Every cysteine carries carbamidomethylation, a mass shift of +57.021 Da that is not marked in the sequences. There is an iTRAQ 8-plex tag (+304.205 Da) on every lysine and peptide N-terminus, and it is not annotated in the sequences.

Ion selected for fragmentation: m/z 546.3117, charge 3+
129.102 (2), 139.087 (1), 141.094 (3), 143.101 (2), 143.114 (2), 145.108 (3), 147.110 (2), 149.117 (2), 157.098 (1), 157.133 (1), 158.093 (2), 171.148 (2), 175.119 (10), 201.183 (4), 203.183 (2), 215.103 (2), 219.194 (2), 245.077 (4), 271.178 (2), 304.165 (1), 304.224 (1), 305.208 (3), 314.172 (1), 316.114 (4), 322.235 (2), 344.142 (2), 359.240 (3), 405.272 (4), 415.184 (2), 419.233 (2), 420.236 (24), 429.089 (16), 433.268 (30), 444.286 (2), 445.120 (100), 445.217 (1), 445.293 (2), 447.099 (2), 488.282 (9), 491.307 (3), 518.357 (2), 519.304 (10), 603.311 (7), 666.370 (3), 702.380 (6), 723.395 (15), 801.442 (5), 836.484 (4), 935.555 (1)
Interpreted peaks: y1 (175.119), y3 (359.240), y4 (488.282), y5 (603.311), y6 (702.380), y7 (801.442), b1 (420.236), b2 (519.304), b3 (666.370), b4 (723.395), b5 (836.484), b6 (935.555), y1-NH3 (158.093), y2-NH3 (271.178), a2 (491.307), internal VFG (304.165), internal VVD (314.172), internal DEA (316.114), internal VDE (344.142), internal VDEA (415.184), whole tag (305.208)
Peptide matches:
1. DVFGIVVDEAIR (99%)
Theoretical neutral mass: 1635.9139 Da; Precursor mass error: -0.4 ppm; Backbone bonds with an ion: 10 of 11; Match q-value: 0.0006

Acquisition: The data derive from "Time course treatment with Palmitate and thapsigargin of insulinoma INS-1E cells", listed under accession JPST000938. Origin (species): Rattus rattus. Recorded for this sample: material: INS-1E insulinoma cells; strain: INS-1E. Peptides were produced with trypsin as the protease. Setup: LTQ Orbitrap Velos, HCD.